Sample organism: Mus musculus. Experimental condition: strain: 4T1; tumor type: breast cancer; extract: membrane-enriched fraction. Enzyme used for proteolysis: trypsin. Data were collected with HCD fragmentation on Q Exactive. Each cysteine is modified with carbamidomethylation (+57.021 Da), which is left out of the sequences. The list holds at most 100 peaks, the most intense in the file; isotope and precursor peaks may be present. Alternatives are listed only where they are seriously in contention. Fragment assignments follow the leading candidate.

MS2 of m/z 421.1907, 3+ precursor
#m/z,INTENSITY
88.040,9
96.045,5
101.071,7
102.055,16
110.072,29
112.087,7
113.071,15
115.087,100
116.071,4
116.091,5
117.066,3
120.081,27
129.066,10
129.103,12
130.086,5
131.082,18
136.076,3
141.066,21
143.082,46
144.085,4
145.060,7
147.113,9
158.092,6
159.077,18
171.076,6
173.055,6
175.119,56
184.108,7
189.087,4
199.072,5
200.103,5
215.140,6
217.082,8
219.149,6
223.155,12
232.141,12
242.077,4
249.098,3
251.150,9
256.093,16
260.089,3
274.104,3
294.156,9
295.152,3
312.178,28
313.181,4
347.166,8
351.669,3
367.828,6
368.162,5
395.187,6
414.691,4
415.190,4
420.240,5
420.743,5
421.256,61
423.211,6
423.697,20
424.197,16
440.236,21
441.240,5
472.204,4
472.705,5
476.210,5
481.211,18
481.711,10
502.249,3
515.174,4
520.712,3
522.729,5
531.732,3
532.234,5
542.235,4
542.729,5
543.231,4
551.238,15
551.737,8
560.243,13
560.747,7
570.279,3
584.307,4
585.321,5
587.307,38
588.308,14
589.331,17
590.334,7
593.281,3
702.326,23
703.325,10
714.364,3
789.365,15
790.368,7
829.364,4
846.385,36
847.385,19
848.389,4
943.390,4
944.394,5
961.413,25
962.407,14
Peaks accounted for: imm. D 88.040 | imm. Q 101.071 | imm. H 110.072 | imm. R-17 112.087 | a2 115.087 | a2 13C 116.091 | internal GS-28 117.066 | imm. F 120.081 | internal AG 129.066 | internal GT-28 131.082 | internal GT-18 141.066 | b2 143.082 | b2 13C 144.085 | internal GS 145.060 | y1-17 158.092 | internal GT 159.077 | internal DG 173.055 | y1 175.119 | internal TD-28 189.087 | internal TD-18 199.072 | b3 200.103 | internal TD 217.082 | internal DGS-18 242.077 | internal GTD-18 256.093 | internal DGS 260.089 | internal GTD 274.104 | y4^2 294.156 | y2-17 295.152 | y2 312.178 | y2 13C 313.181 | y5^2 351.669 | y6^2 395.187 | y7-18^2 414.691 | y7-18^2 13C 415.190 | y3-17 423.211 | y7^2 423.697 | y7^2 13C 424.197 | y3 440.236 | y3 13C 441.240 | y8-18^2 472.204 | y8-18^2 13C 472.705 | y8^2 481.211 | y8^2 13C 481.711 | y9-18^2 522.729 | y9^2 531.732 | y10-18^2 551.238 | y10-18^2 13C 551.737 | y10^2 560.243 | y10^2 13C 560.747 | y4-17 570.279 | y4 587.307 | y4 13C 588.308 | y5 702.326 | y5 13C 703.325 | y6 789.365 | y6 13C 790.368 | y7-17 829.364 | y7 846.385 | y7 13C 847.385 | y7 13C2 848.389 | y8-17 944.394 | y8 961.413
Best candidate: AAGTDGSDFQHR
Estimated confidence: 99%
Modified residues: none
Backbone bonds with an ion: 10 of 11
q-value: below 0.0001
Protein's organism: Mus musculus